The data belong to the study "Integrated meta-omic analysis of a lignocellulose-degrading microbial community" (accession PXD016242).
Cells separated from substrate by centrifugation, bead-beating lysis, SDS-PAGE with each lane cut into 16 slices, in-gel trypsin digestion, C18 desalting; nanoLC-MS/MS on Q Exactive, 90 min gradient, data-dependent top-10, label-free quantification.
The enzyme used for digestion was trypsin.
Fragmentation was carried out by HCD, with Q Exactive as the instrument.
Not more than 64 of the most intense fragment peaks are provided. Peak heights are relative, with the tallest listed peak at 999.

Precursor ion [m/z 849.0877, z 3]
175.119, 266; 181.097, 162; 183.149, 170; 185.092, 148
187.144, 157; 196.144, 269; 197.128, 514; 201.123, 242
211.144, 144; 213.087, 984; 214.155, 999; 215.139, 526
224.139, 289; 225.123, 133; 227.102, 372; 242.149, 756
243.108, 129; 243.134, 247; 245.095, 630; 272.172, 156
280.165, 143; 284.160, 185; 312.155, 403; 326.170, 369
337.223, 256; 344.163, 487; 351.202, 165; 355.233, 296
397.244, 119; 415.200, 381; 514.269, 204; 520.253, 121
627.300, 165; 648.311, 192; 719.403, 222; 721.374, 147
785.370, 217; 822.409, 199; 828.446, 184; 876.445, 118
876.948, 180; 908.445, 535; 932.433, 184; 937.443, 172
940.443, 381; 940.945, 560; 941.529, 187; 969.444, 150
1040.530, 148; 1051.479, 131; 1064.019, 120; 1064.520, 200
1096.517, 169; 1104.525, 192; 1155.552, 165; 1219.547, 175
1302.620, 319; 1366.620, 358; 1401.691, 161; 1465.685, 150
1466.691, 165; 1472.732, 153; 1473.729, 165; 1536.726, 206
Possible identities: {"QILPDVPM[+15.9949]VAVFDTAFHQTM[+15.9949]PR": "99%"}
PTMs: oxidation on M8 and oxidation on M20
Chemical formula: C114H177N29O33S2
Calculated mass: 2544.2505 Da
Explained intensity: 58%
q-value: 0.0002
Ion assignments: [(175.119, "y1+"), (214.155, "a2+"), (224.139, "b2-H2O+"), (225.123, "b2-NH3+"), (242.149, "b2+"), (272.172, "y2+"), (312.155, "internal PDV"), (326.170, "internal LPD"), (337.223, "b3-H2O+"), (344.163, "internal VPM[+15.9949]"), (355.233, "b3+"), (415.200, "internal PM[+15.9949]VA"), (514.269, "internal PM[+15.9949]VAV"), (520.253, "y4+"), (648.311, "y5+"), (721.374, "y6-CH4SO+"), (785.370, "y6+"), (908.445, "y16-CH4SO++"), (932.433, "y7+"), (940.443, "y16++"), (940.945, "y16++ isotope"), (1040.530, "y9-CH4SO+"), (1064.019, "b19++"), (1064.520, "b19++ isotope"), (1104.525, "y9+"), (1155.552, "y10-CH4SO+"), (1219.547, "y10+"), (1302.620, "y11-CH4SO+"), (1366.620, "y11+"), (1401.691, "y12-CH4SO+"), (1465.685, "y12+"), (1466.691, "y12+ isotope"), (1472.732, "y13-CH4SO+"), (1473.729, "y13-CH4SO+ isotope"), (1536.726, "y13+")]